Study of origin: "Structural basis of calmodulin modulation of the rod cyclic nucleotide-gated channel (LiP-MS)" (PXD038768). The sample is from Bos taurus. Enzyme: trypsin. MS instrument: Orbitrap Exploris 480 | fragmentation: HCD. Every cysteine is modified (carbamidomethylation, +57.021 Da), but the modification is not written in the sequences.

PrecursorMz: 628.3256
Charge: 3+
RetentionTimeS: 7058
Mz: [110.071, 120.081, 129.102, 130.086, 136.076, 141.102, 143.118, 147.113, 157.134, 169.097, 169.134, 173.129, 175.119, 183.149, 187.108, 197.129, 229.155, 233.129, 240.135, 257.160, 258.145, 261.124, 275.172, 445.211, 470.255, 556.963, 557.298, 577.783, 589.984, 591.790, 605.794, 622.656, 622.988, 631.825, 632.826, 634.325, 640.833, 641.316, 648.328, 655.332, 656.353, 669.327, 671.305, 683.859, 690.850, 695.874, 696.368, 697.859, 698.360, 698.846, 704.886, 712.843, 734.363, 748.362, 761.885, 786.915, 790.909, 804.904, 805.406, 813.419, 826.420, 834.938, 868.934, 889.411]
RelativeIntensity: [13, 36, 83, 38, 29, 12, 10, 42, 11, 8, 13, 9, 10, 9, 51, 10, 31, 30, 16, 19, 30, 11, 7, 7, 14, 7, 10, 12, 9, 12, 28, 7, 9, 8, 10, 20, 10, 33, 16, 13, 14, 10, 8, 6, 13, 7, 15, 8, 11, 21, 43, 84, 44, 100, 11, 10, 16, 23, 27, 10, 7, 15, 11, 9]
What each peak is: {"y1-H2O": 129.102, "y1-NH3": 130.086, "immonium Y": 136.076, "y1": 147.113, "a2": 187.108, "y2-H2O": 257.160, "y2-NH3": 258.145, "y2": 275.172, "y15+++": 556.963, "y15+++ iso1": 557.298, "y16+++": 589.984, "parent-NH3+++": 622.656, "parent-NH3+++ iso1": 622.988, "y12++": 656.353, "b6": 669.327, "y13-H2O++": 695.874, "y13-NH3++": 696.368, "y13++": 704.886, "b7-H2O": 748.362, "y15-NH3++": 826.420, "y15++": 834.938}
Best match: DVPYPPPLPPAIEAIQK with a calcium ion in place of two protons (+37.947 Da); the site is not settled
Assignment confidence: 0.40
Competing matches: something unlisted, probability 0.60
Precursor neutral mass: 1881.955 Da